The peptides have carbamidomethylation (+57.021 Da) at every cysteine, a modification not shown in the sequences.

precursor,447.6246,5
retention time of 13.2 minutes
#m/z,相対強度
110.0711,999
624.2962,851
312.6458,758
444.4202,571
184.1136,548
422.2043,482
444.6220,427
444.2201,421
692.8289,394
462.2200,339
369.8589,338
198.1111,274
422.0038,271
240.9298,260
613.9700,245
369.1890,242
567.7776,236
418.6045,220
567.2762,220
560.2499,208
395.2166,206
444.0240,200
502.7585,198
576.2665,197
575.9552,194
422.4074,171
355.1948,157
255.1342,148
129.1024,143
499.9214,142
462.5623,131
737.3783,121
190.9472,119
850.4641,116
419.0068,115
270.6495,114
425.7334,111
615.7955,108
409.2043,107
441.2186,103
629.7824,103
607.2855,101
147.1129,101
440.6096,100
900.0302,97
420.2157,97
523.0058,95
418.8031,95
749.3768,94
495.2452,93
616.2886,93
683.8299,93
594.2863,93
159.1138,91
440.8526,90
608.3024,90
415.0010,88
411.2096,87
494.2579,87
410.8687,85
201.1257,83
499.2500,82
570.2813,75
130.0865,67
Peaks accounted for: y1 +K (147.1129), y8++ (502.7585), y9++ +E (567.2762), y11++ +HN (692.8289), y11+++ (462.2200), y12++ +I (749.3768), y12+++ (499.9214), y14+++ +DI (575.9552), y15+++ +N (613.9700), b3 +RTH (395.2166), b3++ (198.1111), b4++ +N (255.1342), b5 +D (624.2962), b5++ (312.6458), b6 +I (737.3783), b6++ (369.1890), b7 +I (850.4641), b7++ (425.7334), b8++ +H (494.2579), b10++ +NE (615.7955), b10+++ (410.8687), y1-H2O (129.1024), y1-NH3 (130.0865), y11-H2O++ (683.8299), b10-NH3++ (607.2855), precursor-H2O^5 (444.0240), precursor-NH3^5 (444.2201), imm(H) (110.0711), precursor-NH3^5 isotope (444.4202), precursor-NH3^5 2nd isotope (444.6220), y9++ isotope (567.7776)
Best candidate: RTHNDIIHNENMRQGRDK - high, 99%
Mods: none
Monoisotopic mass: 2233.0883 Da
Precursor mass error: -0.7 ppm
Matched intensity: 62%
Protein: Ezrin (EZR, P15311)
Location: 547-564
Protein's organism: Homo sapiens
Neutral mass: 2233.087 Da
Residues whose order the peaks leave open: R1-H3, N11-D17

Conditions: Source species: Homo sapiens. The sample was digested using trypsin. The technique used to fragment the peptides was HCD.